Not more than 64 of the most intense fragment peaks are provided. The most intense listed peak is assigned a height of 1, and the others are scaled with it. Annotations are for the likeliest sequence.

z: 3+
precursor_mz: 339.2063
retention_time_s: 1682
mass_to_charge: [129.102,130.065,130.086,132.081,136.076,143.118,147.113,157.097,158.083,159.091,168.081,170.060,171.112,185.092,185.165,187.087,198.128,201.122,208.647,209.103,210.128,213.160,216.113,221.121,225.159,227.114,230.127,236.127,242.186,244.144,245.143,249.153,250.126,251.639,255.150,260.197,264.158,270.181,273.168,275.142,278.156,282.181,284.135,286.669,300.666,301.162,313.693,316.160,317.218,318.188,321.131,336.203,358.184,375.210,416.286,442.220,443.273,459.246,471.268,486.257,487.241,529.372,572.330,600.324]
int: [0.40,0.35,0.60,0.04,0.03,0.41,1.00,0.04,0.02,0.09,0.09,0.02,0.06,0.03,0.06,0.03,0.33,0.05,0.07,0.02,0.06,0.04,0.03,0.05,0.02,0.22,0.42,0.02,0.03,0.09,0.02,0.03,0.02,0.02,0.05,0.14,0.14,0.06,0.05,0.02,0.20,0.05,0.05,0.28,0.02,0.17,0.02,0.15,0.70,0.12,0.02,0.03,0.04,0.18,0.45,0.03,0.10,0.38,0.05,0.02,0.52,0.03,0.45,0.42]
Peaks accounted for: 147.11 -> y_1 +K, 260.20 -> y_2 +I, 317.22 -> y_3 +G, 416.29 -> y_4 +V, 208.65 -> y_4(2+), 529.37 -> y_5 +L, 301.16 -> b_3 +SRG, 487.24 -> b_4 +W, 600.32 -> b_5 +L, 300.67 -> b_5(2+), 129.10 -> y_1-18, 130.09 -> y_1-17, 242.19 -> y_2-18, 227.11 -> b_2-17, 284.14 -> b_3-17, 273.17 -> a_3, 459.25 -> a_4, 572.33 -> a_5, 143.12 -> internal-GI-28, 157.10 -> internal-VG, 171.11 -> internal-GI, 185.17 -> internal-LV-28, 213.16 -> internal-LV, 270.18 -> internal-LVG, 159.09 -> Imm-W
Match: SRGWLVGIK
Match confidence: 99%
Error: -0.4 ppm
Bond coverage: 6 of 8
Measured neutral mass: 1014.597 Da

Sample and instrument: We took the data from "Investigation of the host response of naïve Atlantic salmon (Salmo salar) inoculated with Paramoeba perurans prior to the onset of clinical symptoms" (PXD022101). The specimen is from Salmo salar. Naive Atlantic salmon were challenged with the amoeba Paramoeba perurans, the cause of amoebic gill disease, and gill and serum were sampled from unchallenged controls and at 2, 3, 4, 7, 9, 11 and 14 days post-inoculation (four fish per timepoint). Label-free proteomics compared each timepoint with naive controls to characterise the early host immune response. This deposit holds serum runs only. Sample conditions: material: blood serum. Peptides were produced with trypsin as the protease. The measurements used Q Exactive as the mass spectrometer and HCD for fragmentation.